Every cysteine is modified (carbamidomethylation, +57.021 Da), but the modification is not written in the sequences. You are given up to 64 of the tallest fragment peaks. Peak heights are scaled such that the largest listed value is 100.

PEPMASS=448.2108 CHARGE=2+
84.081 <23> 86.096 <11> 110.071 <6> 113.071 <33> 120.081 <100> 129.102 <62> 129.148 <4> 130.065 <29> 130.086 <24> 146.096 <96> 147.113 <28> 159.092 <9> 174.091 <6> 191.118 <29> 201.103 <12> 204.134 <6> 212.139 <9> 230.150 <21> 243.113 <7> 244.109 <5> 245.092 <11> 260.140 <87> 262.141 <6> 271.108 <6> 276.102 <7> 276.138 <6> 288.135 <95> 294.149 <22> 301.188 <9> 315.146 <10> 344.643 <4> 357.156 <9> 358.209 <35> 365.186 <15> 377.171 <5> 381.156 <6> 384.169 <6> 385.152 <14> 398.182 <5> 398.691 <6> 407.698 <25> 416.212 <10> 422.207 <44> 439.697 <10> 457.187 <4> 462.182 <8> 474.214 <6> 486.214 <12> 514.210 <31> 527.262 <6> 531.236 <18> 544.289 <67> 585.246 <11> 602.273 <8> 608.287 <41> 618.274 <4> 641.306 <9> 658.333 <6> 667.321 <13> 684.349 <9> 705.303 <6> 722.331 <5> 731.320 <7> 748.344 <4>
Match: [+26.0157]-FNWGAM[+15.9949]K
Chance of being right: 80%
Other contenders: something unlisted (confidence 20%)
Peak assignments:
imm. F	120.081
a1	146.096
b2	288.135
a2	260.140
y5-64	544.289
y1-18	129.102
y4	422.207
y5	608.287
y4-64	358.209
b4-17	514.210
y1	147.113
y1-17	130.086
imm. K-17	84.081
y2	294.149
y2-64	230.150
b4	531.236
y3	365.186
b5-17	585.246
internal-WGA	315.146
precursor-17^2	439.697
precursor-64^2	416.212
y3-64	301.188
imm. W	159.092
internal-WGAM[+15.9949]	462.182
b5	602.273
internal-GAM[+15.9949]	276.102
y2-18	276.138
b3	474.214
b1	174.091
y6-64	658.333
b2-17	271.108
y6-17	705.303
y6	722.331
internal-WG	244.109
b3-17	457.187

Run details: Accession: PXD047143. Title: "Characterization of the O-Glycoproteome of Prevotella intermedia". Sample source (organism): Prevotella intermedia ATCC 25611 = DSM 20706. Experimental condition: strain: ATCC 25611. The digesting enzyme was trypsin. The instrument was Orbitrap Fusion Lumos.